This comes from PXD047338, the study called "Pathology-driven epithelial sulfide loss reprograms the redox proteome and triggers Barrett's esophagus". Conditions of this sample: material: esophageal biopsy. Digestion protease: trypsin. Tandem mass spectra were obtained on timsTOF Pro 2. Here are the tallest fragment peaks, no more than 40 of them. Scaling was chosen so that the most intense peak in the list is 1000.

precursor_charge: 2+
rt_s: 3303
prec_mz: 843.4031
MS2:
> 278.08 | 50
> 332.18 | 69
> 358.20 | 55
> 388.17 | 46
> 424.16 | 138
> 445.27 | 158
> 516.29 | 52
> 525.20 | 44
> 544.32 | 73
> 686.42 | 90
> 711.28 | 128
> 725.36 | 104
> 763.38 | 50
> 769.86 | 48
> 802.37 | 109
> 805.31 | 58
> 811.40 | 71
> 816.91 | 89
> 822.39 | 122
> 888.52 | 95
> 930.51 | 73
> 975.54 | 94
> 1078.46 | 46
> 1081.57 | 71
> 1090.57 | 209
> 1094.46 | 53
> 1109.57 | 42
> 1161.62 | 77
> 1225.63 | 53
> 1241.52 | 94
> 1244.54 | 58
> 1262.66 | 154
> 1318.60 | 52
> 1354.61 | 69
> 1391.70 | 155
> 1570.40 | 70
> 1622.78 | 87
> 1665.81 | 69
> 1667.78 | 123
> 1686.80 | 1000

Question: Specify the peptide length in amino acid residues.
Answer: Its length is 16 residues.

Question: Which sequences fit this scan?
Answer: FM(+15.99)ETADSTTAAVLQGK
ID confidence: very high

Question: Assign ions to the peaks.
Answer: b3 = 424.16 | y4 = 445.27 | b4 = 525.20 | y7 = 686.42 | b6 = 711.28 | y15++ = 769.86 | prec-CH4SO++ = 811.40 | y9 = 888.52 | y10 = 975.54 | b11-CH4SO = 1078.46 | y11 = 1090.57 | y12 = 1161.62 | b12 = 1241.52 | y13 = 1262.66 | b13 = 1354.61 | y14 = 1391.70

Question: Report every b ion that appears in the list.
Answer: b3, b4, b6, b12 and b13.